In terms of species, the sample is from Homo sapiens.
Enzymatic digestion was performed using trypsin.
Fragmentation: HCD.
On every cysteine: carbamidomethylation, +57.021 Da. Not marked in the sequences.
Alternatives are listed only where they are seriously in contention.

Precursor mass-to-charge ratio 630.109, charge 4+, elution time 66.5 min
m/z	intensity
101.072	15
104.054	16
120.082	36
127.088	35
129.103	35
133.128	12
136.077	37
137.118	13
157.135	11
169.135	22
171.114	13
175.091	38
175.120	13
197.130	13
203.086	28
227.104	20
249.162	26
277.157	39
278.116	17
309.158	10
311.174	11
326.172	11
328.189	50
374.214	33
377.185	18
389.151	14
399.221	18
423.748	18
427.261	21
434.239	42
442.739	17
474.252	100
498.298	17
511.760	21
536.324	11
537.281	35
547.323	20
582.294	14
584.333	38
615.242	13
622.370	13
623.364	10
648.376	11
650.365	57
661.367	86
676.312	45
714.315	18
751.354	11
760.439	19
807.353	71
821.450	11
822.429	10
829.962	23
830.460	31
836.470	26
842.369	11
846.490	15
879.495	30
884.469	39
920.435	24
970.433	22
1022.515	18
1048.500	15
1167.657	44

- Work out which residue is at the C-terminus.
  The residue is arginine (R).

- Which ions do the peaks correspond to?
  175.120 y1 +R, 434.239 y4 +TSA, 547.323 y5 +I, 661.367 y6 +N, 760.439 y7 +V, 1167.657 y11, 584.333 y11++, 648.376 y12++ +K, 836.470 y15++ +NYV, 537.281 b5, 650.365 b6 +L, 374.214 b7++ +P, 846.490 b8 +V, 423.748 b8++, 829.962 b15++, 879.495 b16++ +V, 821.450 b15-NH3++, 622.370 a6, 309.158 int. PPN, 311.174 int. PVN, 377.185 int. VNY, 136.077 imm(Y), 830.460 b15++ iso1

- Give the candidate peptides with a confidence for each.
  GRPPELPVNYVKPPNVVNITSAR (secure, 99%)

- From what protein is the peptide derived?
  Bromodomain and WD repeat-containing protein 3 (BRWD3, Q6RI45), residues 128 to 150.

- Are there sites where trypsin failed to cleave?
  No, none.